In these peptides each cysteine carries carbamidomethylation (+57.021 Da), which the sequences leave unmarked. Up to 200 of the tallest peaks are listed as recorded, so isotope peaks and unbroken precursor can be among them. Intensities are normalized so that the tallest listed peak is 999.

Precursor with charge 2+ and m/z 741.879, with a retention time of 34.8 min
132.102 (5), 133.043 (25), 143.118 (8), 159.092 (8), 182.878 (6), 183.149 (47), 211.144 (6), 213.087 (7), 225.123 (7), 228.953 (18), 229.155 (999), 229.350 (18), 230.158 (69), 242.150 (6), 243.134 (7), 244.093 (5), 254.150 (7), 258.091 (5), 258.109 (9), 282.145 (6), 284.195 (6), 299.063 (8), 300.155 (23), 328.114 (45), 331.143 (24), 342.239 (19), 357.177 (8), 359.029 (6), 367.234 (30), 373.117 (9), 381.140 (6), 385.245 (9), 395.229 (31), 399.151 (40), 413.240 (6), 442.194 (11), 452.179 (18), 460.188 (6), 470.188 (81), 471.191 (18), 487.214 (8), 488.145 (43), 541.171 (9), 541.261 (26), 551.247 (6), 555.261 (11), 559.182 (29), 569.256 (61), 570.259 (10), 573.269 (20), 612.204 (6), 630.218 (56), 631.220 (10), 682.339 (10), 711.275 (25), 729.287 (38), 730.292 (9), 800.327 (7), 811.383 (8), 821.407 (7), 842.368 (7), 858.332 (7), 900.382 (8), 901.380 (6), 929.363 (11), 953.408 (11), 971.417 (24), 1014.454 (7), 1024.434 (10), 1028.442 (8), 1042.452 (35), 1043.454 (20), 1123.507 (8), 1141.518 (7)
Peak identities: {"229.155": "y2", "470.188": "int(PDDAA)", "230.158": "y2 iso1", "569.256": "int(PDDAAV)", "328.114": "int(PDD)", "488.145": "int(CPDD)", "399.151": "int(PDDA)", "1042.452": "b10", "395.229": "b4-H2O", "133.043": "immonium C(cam)", "971.417": "b9", "331.143": "int(GIC)", "300.155": "b3", "1043.454": "b10 iso1", "573.269": "b5", "342.239": "y3", "471.191": "int(PDDAA) iso1", "953.408": "b9-H2O", "555.261": "b5-H2O", "1024.434": "b10-H2O", "570.259": "int(PDDAAV) iso1", "258.109": "int(DAA)", "385.245": "a4", "373.117": "int(CPD)", "900.382": "b8", "357.177": "int(DAAV)", "1123.507": "b11-H2O", "1141.518": "b11", "225.123": "b2-H2O", "1014.454": "a10", "213.087": "int(PD)", "243.134": "b2", "901.380": "b8 iso1", "242.150": "int(AAV)", "284.195": "int(LGI)", "413.240": "b4", "282.145": "b3-H2O", "211.144": "y2-H2O", "132.102": "y1", "258.091": "int(CP)"}
Match: ELGICPDDAAVIPI
Chance of being right: 90%
Molecular formula: C65H107N15O22S; Monoisotopic mass: 1481.7436 Da; Intensity explained: 78%; Backbone bonds with an ion: 10 of 13; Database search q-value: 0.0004; Protein: Prolactin-inducible protein (PIP, P12273); Location: 119-132; Taxon: Homo sapiens

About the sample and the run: Source organism: Homo sapiens. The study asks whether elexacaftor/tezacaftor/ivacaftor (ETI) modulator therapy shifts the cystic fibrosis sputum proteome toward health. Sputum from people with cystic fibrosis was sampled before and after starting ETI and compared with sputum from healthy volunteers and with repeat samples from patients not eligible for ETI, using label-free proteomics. Protein cleavage by trypsin. MS instrument: Q Exactive HF.